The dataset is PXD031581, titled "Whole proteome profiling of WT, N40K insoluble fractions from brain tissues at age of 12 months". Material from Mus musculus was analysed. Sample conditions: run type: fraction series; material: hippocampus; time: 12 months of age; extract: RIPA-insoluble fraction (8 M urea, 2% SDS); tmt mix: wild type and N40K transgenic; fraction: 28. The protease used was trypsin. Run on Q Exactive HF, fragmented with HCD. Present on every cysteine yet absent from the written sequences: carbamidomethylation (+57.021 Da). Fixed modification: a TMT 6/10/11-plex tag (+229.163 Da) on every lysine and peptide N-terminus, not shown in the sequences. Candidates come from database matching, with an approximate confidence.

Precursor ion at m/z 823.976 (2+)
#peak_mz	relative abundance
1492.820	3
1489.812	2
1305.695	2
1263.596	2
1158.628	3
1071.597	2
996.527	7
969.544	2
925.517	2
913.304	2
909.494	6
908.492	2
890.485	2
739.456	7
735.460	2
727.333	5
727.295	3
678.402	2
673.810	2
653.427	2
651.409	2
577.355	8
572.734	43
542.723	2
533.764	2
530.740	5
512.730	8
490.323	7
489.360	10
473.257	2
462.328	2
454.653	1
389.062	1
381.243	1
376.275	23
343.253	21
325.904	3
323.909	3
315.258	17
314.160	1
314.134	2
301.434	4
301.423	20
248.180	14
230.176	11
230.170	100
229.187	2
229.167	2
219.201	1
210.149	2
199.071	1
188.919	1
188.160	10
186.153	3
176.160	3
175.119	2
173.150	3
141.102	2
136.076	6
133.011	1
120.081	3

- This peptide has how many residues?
  10 amino acid residues.

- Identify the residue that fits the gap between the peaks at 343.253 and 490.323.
  The match is phenylalanine (F): gap 147.070, residue mass 147.068.

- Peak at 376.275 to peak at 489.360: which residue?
  Spacing 113.085 -> leucine or isoleucine (L/I), residue mass 113.084.

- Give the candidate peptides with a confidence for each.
  IFSTTESYLK (prob. 0.99)

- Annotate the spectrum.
  immonium F 120.081
immonium Y 136.076
tag ion 230.170
a1 315.258
b1 343.253
y1 376.275
a2 462.328
y2 489.360
b2 490.323
b3 577.355
b4 678.402
y4 739.456
b6-H2O 890.485
b6 908.492
y6 969.544

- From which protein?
  Nuclear cap-binding protein subunit 1 (Ncbp1, Q3UYV9), residues 195 to 204.

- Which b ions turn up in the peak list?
  b1, b2, b3, b4 and b6.

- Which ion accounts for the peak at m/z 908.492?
  The signal at m/z 908.492 corresponds to b6, namely the first 6 residues (IFSTTE), charge 1+.